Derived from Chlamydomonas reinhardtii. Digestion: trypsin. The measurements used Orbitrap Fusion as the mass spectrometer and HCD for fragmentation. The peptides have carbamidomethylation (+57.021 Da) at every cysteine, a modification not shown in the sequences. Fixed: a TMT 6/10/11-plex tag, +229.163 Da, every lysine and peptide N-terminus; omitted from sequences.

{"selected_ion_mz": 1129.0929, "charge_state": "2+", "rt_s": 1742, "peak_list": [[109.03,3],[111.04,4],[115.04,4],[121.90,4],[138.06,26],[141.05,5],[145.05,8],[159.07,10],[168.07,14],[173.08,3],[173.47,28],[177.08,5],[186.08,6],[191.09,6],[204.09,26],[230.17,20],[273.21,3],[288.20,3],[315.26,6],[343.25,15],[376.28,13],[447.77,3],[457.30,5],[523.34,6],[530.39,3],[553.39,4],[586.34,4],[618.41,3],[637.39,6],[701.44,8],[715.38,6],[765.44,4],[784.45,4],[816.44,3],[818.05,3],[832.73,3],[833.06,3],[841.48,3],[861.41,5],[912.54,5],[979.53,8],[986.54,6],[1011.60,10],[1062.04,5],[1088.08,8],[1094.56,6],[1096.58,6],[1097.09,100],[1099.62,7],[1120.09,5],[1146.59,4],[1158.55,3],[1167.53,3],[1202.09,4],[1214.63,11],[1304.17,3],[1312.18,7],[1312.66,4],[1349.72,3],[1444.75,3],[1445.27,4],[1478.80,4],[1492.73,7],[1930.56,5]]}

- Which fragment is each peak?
  376.28 (y1+), 618.41 (y3+), 765.44 (y4+), 1158.55 (y7+), 343.25 (b1+), 457.30 (b2+), 586.34 (b3+), 715.38 (b4+), 816.44 (b5+), 986.54 (b7+), 1099.62 (b8+), 1214.63 (b9+), 1492.73 (b11+), 701.44 (y4-CH4SO+), 979.53 (y6-CH4SO+), 1094.56 (y7-CH4SO+), 1478.80 (y11-CH4SO+), 315.26 (a1+), 1097.09 (prec-CH4SO++), 1120.09 (prec-H2O++), 230.17 (cleaved tag)

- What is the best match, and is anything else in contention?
  LNEETGLIDYDM[Oxidation]LEK (confidence 0.99)

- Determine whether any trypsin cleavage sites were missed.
  Zero missed sites.